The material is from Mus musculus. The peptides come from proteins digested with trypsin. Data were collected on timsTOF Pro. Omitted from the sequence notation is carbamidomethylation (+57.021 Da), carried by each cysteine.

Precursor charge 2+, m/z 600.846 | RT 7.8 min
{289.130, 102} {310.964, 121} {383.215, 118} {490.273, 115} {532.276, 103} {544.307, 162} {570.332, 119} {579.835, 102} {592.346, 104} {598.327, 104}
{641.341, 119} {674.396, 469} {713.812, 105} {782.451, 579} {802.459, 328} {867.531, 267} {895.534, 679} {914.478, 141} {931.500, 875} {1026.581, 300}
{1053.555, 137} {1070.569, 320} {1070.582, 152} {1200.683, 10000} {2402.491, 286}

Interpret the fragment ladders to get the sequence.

The precursor sits at m/z 600.846 with charge 2+, so the neutral mass is 1199.677 Da.

Starting from water plus a proton (19.018), the y series reads from the C-terminus:
y ion 490.273: +471.255 = an open gap
y ion 674.396: +184.123 = tentatively A + L/I, order unknown
y ion 802.459: +128.063 = Q
y ion 931.500: +129.041 = E
Last y ion to whole peptide (MH+): 269.18 = tentatively L/I + R, order unknown

b fragments, read from the N-terminus, starting with one proton (1.007):
b ion 598.327: +597.320 = an open gap
b ion 782.451: +184.124 = tentatively A + L/I, order unknown
b ion 895.534: +113.083 = L/I
b ion 1026.581: +131.047 = M
Difference between MH+ less water and the last b ion: 156.09 = R

The complement of y 674.396 lies 71.03 from b 598.327: A
The complement of y 490.273 lies 113.09 from b 598.327: L/I
The complement of y 490.273 lies 71.03 from b 782.451: A

So far the sequence reads [gap 269.18]EQALALMR, with masses in place of the unread parts. L is written for L/I.

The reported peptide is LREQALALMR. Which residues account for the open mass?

LR weighs 269.185, for the gap of 269.18.
The whole peptide comes to 1199.681 Da, against 1199.677 measured.

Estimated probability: 99%
Annotation:
y4: 490.273
y6: 674.396
y7: 802.459
y8: 931.500
y9++: 544.307
b5: 598.327
b7: 782.451
b8: 895.534
b9: 1026.581
y2-NH3: 289.130
y8-NH3: 914.478
y9-NH3: 1070.582
b7-NH3++: 383.215
a5: 570.332
p-NH3++: 592.346
p: 1200.683